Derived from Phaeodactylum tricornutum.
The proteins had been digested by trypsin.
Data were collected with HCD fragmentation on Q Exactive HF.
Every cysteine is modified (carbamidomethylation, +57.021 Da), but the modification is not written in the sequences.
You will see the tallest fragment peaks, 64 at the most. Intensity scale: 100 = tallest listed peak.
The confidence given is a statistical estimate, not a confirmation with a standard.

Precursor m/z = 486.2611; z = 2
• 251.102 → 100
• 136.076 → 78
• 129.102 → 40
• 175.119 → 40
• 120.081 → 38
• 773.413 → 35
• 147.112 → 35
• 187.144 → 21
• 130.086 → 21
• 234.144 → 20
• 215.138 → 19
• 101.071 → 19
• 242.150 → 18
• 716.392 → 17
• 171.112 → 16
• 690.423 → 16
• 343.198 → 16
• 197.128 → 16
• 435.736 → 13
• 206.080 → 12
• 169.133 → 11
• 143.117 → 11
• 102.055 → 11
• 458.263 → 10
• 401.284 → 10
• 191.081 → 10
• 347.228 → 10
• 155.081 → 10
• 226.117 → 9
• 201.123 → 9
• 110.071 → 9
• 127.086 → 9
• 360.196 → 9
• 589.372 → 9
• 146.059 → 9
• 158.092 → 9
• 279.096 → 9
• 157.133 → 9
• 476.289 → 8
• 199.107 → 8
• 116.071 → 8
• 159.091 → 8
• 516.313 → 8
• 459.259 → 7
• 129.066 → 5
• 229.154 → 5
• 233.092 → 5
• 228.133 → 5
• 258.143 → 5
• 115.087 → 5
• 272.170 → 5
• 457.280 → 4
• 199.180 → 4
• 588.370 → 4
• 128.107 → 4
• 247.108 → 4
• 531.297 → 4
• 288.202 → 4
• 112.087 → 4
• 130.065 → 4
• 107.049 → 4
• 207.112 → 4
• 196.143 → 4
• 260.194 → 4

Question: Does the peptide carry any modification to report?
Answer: No, none to report.

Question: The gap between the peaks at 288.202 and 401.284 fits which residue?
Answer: They sit 113.082 apart, and that matches leucine or isoleucine (L/I) (residue mass 113.084).

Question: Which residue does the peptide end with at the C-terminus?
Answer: That is arginine (R).

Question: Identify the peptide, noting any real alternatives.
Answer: TPGAEDLLR (very strong)

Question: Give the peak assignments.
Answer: 175.12 is y1, 773.41 is y7, 716.39 is y6, 171.11 is a2, 435.74 is y8^2, 102.06 is E immonium, 401.28 is y3, 158.09 is y1-NH3, 199.11 is b2, 516.31 is y4, 228.13 is a3, 288.20 is y2, 112.09 is R-NH3 immonium

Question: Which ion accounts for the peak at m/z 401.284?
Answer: What appears at m/z 401.284 is y3, namely the last 3 residues (LLR), charge 1+.